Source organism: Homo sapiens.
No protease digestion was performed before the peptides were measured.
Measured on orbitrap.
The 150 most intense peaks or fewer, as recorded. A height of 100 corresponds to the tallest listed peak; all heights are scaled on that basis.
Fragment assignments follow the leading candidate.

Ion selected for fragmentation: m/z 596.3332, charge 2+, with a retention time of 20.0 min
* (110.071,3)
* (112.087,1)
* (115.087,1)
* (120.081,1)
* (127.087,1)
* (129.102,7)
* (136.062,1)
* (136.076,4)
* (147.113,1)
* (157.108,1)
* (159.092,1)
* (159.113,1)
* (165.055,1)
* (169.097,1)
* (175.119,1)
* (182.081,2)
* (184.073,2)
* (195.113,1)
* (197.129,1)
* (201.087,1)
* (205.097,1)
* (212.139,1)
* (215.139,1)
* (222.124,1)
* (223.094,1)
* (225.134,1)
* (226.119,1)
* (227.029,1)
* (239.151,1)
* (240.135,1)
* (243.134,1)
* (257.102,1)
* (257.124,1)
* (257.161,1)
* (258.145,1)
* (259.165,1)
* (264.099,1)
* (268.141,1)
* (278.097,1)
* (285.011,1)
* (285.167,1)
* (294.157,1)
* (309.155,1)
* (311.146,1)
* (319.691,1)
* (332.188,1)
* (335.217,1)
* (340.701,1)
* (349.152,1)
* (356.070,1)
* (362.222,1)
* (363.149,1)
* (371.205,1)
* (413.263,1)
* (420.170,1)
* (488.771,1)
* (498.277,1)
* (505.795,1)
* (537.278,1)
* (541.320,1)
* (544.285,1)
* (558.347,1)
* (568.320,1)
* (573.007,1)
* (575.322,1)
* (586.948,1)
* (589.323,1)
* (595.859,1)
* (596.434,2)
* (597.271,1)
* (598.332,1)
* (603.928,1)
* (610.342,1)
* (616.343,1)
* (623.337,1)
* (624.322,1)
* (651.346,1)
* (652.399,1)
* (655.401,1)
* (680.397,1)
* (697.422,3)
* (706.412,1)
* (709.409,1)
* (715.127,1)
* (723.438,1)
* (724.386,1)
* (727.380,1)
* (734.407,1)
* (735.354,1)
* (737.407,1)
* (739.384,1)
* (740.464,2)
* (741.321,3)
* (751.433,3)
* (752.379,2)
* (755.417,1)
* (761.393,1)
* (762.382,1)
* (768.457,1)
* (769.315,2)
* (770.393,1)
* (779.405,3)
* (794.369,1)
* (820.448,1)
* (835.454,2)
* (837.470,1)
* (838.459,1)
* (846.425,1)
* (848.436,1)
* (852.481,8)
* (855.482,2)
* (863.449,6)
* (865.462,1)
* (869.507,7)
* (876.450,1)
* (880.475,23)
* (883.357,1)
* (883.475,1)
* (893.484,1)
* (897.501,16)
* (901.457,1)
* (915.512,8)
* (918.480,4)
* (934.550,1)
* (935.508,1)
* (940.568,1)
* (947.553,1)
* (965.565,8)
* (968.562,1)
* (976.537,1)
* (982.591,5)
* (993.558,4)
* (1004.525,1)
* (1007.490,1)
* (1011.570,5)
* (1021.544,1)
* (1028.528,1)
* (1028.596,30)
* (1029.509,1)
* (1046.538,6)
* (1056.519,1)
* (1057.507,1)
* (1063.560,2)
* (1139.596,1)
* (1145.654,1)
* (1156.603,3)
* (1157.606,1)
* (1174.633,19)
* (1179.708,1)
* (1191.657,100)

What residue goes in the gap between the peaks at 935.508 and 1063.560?
Taking the difference yields 128.052, in agreement with glutamine (Q), residue mass 128.059.

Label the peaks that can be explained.
112.087 Imm-R-NH3, 136.076 Imm-Y, 182.081 y1, 239.151 b2-H2O, 240.135 b2-NH3, 257.161 b2, 340.701 b5-NH3(2+), 413.263 b3, 505.795 b8(2+), 541.320 b4, 651.346 y5, 680.397 b5-NH3, 697.422 b5, 740.464 a6, 751.433 b6-NH3, 761.393 y6-H2O, 762.382 y6-NH3, 768.457 b6, 779.405 y6, 869.507 a7, 880.475 b7-NH3, 897.501 b7, 918.480 y7-NH3, 935.508 y7, 993.558 b8-NH3, 1046.538 y8-NH3, 1063.560 y8, 1191.657 precursor

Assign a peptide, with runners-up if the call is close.
KQRQRAEIY (secure)

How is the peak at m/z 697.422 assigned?
The annotation at m/z 697.422 is b5, which stands for the first 5 residues (KQRQR), charge 1+.

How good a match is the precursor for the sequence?
The theoretical value, m/z 596.3333, yields a relative error of -0.1 ppm.

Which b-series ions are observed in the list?
b2, b3, b4, b5, b6, b7 and b8.

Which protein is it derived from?
Small vasohibin-binding protein (SVBP, Q8N300), residues 32 to 40.